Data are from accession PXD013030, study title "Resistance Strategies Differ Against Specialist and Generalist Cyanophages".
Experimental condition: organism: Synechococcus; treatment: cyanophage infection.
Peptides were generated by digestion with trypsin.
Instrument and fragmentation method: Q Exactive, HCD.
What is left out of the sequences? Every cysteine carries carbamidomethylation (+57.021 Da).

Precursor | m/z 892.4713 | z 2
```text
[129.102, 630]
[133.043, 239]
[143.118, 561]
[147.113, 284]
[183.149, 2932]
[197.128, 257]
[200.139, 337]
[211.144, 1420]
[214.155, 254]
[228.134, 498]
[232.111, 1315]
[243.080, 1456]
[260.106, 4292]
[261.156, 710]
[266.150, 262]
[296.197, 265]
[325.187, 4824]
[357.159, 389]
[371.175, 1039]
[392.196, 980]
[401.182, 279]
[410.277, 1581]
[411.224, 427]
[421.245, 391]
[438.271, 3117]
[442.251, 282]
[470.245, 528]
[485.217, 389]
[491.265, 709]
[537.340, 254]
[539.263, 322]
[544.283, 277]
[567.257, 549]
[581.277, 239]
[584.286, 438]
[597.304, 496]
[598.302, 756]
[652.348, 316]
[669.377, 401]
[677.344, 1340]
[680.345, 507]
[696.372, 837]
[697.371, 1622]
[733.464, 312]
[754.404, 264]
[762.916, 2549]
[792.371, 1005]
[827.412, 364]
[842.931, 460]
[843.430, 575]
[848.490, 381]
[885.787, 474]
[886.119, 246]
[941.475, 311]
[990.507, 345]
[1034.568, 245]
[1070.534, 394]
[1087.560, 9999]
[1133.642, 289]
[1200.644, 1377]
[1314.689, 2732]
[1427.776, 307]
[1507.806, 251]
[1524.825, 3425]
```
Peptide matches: {"VCPINLPVVDWVMNK": "99%"}
Mass error: +6.7 ppm
Explained intensity: 86%
Precursor neutral mass: 1782.928 Da
Order not shown by the fragments: none
Assigned peaks:
129.102,y1-H2O
133.043,imm. C(cam)
147.113,y1
183.149,internal-PI-CO
197.128,internal-PV
200.139,internal-IN-CO
211.144,internal-PI
228.134,internal-IN
232.111,a2
260.106,b2
261.156,y2
296.197,internal-PVV
325.187,internal-PIN
357.159,b3
371.175,internal-CPI
392.196,y3
401.182,internal-VDW
411.224,internal-PVVD
438.271,internal-PINL
442.251,a4
470.245,b4
485.217,internal-CPIN
491.265,y4
544.283,y9^2
567.257,b5-NH3
584.286,b5
597.304,internal-PVVDW
669.377,a6
677.344,y5
680.345,b6-NH3
696.372,internal-PVVDWV
697.371,b6
754.404,y13-NH3^2
762.916,y13^2
792.371,y6
842.931,y14^2
843.430,y14^2 isotope
990.507,y8
1070.534,y9-NH3
1087.560,y9
1200.644,y10
1314.689,y11
1427.776,y12
1507.806,y13-NH3
1524.825,y13